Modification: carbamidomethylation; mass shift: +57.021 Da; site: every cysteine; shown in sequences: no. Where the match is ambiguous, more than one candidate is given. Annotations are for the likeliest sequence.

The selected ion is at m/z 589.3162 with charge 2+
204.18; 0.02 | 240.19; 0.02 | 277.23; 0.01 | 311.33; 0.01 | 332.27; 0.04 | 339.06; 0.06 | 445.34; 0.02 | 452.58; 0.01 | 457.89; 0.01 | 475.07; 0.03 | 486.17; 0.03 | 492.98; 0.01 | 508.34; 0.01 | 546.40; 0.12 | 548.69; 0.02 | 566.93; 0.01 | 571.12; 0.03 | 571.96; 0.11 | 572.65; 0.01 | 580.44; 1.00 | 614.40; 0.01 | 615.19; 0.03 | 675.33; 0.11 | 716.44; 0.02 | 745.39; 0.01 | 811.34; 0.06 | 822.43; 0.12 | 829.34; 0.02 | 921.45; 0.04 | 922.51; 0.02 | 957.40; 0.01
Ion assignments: y(2) = 204.18, y(3) = 332.27, y(4) = 445.34, y(5) = 546.40, y(6) = 675.33, y(7) = 822.43, y(8) = 921.45, b(2)-NH3 = 240.19, b(3)-NH3 = 339.06, b(4)-NH3 = 486.17, b(5)-NH3 = 615.19, b(7)-NH3 = 829.34, precursor-H2O++ = 580.44, y(8) iso1 = 922.51
Assignment: QQVFETLQGK
Est. probability: 99%
Mods: none | Elemental formula: C52H84N14O17 | Calculated monoisotopic mass: 1176.6139 Da | Precursor error: +3.4 ppm | Matched intensity: 81% | Protein: T-complex protein 1 subunit epsilon (Tb11.01.5860, Q382B2) | Protein's organism: Trypanosoma brucei | Neutral mass: 1176.618 Da

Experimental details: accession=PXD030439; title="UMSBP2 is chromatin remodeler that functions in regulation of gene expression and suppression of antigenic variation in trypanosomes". Derived from Trypanosoma brucei. Sample conditions: material: cell lysate; treatment: affinity pull-down with TbUMSBP2 bait; extract: high-salt eluate, SDS-PAGE gel band, tryptic digest. Proteins were cut into peptides with trypsin. The mass spectrometer used was LTQ Orbitrap, with CID as the fragmentation method. Fragment masses are of low resolution, good to about 0.5 m/z.